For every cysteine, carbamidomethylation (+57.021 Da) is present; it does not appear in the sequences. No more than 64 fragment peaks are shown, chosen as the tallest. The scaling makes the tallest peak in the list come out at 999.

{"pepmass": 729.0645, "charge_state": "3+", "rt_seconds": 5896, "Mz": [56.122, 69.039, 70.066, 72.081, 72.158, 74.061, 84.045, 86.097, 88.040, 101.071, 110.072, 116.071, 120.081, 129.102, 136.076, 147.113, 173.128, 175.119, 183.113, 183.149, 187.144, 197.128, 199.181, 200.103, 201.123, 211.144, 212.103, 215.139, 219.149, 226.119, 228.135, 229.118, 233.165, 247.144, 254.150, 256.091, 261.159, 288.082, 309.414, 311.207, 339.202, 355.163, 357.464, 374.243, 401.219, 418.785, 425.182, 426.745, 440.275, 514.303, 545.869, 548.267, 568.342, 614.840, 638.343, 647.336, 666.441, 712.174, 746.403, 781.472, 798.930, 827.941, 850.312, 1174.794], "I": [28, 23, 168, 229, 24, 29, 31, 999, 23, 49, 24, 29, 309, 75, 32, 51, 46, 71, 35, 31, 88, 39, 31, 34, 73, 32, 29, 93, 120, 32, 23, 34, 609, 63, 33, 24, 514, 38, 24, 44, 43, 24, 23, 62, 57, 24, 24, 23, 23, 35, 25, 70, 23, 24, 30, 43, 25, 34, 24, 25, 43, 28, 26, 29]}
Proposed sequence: FIISAGPLAGQDYADILHKR
Posterior probability: 90%
Modifications: none | Formula: C100H157N27O28 | Calculated mass: 2184.1691 Da | Precursor mass error: +1.2 ppm | From protein: D-lactaldehyde dehydrogenase (CNAG_02182, J9VN11)
Assignments: 86.097 Imm-L/I, 233.165 a2, 261.159 b2, 120.081 Imm-F, 70.066 Imm-P, 201.123 int. IS, 175.119 y1, 374.243 b3, 101.071 Imm-Q, 173.128 int. IS-28, 339.202 int. AGPL, 798.930 y14^2, 514.303 b5-18, 183.113 int. IS-18, 229.118 int. DI, 136.076 Imm-Y, 211.144 int. PL, 226.119 int. AGP, 183.149 int. PL-28, 84.045 Imm-Q-17, 666.441 y5, 781.472 y6, 110.072 Imm-H, 440.275 y3, 88.040 Imm-D

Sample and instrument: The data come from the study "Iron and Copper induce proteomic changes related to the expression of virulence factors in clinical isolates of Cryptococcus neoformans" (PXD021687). Material from Cryptococcus neoformans VNI was analysed. Sample details: strain: clinical isolate 2807 (VNI); material: cytoplasmic protein extract of yeast cells; medium: minimal medium. enzyme=trypsin. What were the spectra measured on? Q Exactive HF.